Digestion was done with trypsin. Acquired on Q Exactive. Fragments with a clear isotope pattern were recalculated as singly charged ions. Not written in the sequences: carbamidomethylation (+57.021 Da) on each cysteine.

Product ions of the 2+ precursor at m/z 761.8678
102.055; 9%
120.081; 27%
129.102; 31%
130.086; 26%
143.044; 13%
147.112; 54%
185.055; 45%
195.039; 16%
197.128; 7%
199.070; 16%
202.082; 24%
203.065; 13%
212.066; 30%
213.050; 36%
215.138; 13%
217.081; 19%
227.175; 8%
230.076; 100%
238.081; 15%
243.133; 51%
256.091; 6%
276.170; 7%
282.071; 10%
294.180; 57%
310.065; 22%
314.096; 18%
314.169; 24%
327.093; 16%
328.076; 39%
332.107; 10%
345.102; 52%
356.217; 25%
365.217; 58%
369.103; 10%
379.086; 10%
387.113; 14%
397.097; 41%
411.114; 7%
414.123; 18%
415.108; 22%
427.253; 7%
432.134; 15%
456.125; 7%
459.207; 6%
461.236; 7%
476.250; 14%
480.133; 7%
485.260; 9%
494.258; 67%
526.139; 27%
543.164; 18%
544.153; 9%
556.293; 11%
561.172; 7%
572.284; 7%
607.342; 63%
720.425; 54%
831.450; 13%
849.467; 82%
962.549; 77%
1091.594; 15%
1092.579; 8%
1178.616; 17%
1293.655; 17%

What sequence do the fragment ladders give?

Since the precursor at m/z 761.8678 has charge 2+, its neutral mass is 1521.721 Da.

The y series is read from the C-terminus and starts from water plus a proton (19.018):
y1 147.112: +128.094 = K
y2 294.180: +147.068 = F
y3 365.217: +71.037 = A
y4 494.258: +129.041 = E
y5 607.342: +113.084 = L/I
y6 720.425: +113.083 = L/I
y7 849.467: +129.042 = E
y8 962.549: +113.082 = L/I
y9 1091.594: +129.045 = E
y10 1178.616: +87.022 = S
y11 1293.655: +115.039 = D
From the last y ion to the intact peptide (MH+): 229.07 = a mass that would fit D + N

The b-ion series, read from the N-terminus, with a start of 1.007 (one proton):
b2 230.076: +229.069 = a mass that would fit D + N
b3 345.102: +115.026 = D
b4 432.134: +87.032 = S
b5 561.172: +129.038 = E

These singly charged ions give only part of the sequence: (229.069 Da)DSELELLEAFK. Mass does not tell L from I, so L stands for either.

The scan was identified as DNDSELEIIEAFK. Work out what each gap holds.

Gap 229.069 -> DN (229.070)
The peptide's calculated mass is 1521.720 Da.

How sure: high, 99%
Assigned peaks: 102.055: immonium E, 120.081: immonium F, 129.102: y1-H2O, 130.086: y1-NH3, 147.112: y1, 185.055: internal DS-H2O, 199.070: internal SE-H2O, 202.082: a2, 203.065: internal DS, 212.066: b2-H2O, 213.050: b2-NH3, 215.138: internal EL-CO, 217.081: internal SE, 227.175: internal II, 230.076: b2, 243.133: internal EL, 276.170: y2-H2O, 294.180: y2, 314.096: internal DSE-H2O, 314.169: internal IEA, 327.093: b3-H2O, 328.076: b3-NH3, 332.107: internal DSE, 345.102: b3, 356.217: internal LEI, 365.217: y3, 414.123: b4-H2O, 415.108: b4-NH3, 427.253: internal IIEA, 432.134: b4, 459.207: internal SELE, 461.236: internal IEAF, 476.250: y4-H2O, 485.260: internal ELEI, 494.258: y4, 543.164: b5-H2O, 544.153: b5-NH3, 561.172: b5, 607.342: y5, 720.425: y6, 831.450: y7-H2O, 849.467: y7, 962.549: y8, 1091.594: y9, 1178.616: y10, 1293.655: y11